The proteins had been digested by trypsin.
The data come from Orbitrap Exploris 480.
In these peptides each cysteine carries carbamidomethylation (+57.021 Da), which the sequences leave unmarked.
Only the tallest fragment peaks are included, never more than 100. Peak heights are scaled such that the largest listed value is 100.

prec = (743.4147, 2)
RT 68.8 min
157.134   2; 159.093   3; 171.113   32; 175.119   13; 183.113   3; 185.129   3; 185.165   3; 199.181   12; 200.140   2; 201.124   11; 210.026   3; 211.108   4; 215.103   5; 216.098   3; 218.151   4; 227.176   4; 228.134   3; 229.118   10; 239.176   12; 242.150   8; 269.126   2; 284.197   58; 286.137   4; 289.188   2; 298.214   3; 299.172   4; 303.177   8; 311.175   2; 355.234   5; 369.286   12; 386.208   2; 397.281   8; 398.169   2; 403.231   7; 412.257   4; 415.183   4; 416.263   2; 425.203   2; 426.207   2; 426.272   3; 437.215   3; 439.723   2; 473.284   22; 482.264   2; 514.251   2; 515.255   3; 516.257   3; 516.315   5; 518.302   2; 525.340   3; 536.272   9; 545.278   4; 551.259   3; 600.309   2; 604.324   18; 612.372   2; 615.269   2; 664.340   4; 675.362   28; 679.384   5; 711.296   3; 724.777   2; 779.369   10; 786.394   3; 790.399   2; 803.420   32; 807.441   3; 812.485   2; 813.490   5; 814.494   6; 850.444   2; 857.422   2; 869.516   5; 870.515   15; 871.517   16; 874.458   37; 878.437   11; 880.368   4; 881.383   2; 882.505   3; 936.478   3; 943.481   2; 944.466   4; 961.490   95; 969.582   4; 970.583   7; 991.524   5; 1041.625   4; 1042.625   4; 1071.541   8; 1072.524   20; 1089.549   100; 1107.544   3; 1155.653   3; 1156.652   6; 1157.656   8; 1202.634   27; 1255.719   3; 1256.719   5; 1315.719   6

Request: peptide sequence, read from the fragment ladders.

The neutral mass is 1484.815 Da for the 2+ precursor at m/z 743.4147.

y fragments, read from the C-terminus, starting with one water and one proton (19.018):
y1 175.119: +156.101 = R
y2 303.177: +128.058 = Q
y3 416.263: +113.086 = L/I
y4 473.284: +57.021 = G
y5 604.324: +131.040 = M
y6 675.362: +71.038 = A
y7 803.420: +128.058 = Q
y8 874.458: +71.038 = A
y9 961.490: +87.032 = S
y10 1089.549: +128.059 = Q
y11 1202.634: +113.085 = L/I
y12 1315.719: +113.085 = L/I
Step from the last y ion to MH+: 170.10 = maybe A + V, or G + L/I; order not shown

Starting from a proton (1.007), the b series reads from the N-terminus:
b2 171.113: +170.106 = maybe A + V, or G + L/I; order not shown
b3 284.197: +113.084 = L/I
b4 397.281: +113.084 = L/I
b5 525.340: +128.059 = Q
b6 612.372: +87.032 = S
b? 882.505: +270.133 = maybe N + R; order not shown

From these steps alone: {170.106}LLQSAQAMGLQR. Leu and Ile weigh the same, so both are written L.

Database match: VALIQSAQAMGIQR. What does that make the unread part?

- VA: calculated 170.106, observed 170.106
Calculated mass 1484.813 Da; observed 1484.815 Da.

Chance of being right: 99%
Labelled peaks: 1089.549 y10 | 961.490 y9 | 284.197 b3 | 874.458 y8 | 803.420 y7 | 171.113 b2 | 675.362 y6 | 1202.634 y11 | 473.284 y4 | 1072.524 y10-NH3 | 604.324 y5 | 175.119 y1 | 369.286 a4 | 199.181 int. LI-CO | 536.272 y10-H2O++ | 303.177 y2 | 1071.541 y10-H2O | 242.150 int. IQ | 397.281 b4 | 1315.719 y12 | 355.234 int. LIQ | 227.176 int. LI | 944.466 y9-NH3 | 545.278 y10++ | 299.172 int. GIQ | 298.214 int. ALI | 882.505 b9 | 185.129 int. AL | 525.340 b5 | 786.394 y7-NH3 | 426.272 int. ALIQ | 216.098 int. QS | 157.134 int. AL-CO | 416.263 y3 | 943.481 y9-H2O | 612.372 b6